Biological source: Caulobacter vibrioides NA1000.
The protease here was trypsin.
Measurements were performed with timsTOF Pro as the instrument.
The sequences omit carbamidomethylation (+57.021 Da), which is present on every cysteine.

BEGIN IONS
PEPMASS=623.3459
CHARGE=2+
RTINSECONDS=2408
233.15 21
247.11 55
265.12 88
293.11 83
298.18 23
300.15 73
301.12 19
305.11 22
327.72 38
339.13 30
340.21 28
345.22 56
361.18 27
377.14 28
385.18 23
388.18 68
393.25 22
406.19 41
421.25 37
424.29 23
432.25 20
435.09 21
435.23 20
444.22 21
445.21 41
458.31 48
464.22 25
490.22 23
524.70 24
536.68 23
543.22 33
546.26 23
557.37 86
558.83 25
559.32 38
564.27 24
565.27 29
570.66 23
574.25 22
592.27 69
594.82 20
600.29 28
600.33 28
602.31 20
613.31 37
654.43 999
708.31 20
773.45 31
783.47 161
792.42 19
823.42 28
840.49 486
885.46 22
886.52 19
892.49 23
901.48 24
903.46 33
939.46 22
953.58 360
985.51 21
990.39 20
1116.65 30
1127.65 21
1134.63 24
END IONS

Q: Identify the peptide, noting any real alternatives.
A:
  EYLGEPVLLGR, confident

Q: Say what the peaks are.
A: 265.12 -> a2, 293.11 -> b2, 300.15 -> int LGE, 327.72 -> y6^2, 345.22 -> y3, 388.18 -> b3-H2O, 406.19 -> b3, 445.21 -> b4-H2O, 458.31 -> y4, 557.37 -> y5, 558.83 -> y10^2, 574.25 -> b5-H2O, 592.27 -> b5, 654.43 -> y6, 783.47 -> y7, 840.49 -> y8, 901.48 -> b8, 953.58 -> y9, 1116.65 -> y10

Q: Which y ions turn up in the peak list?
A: y3, y4, y5, y6, y7, y8, y9 and y10.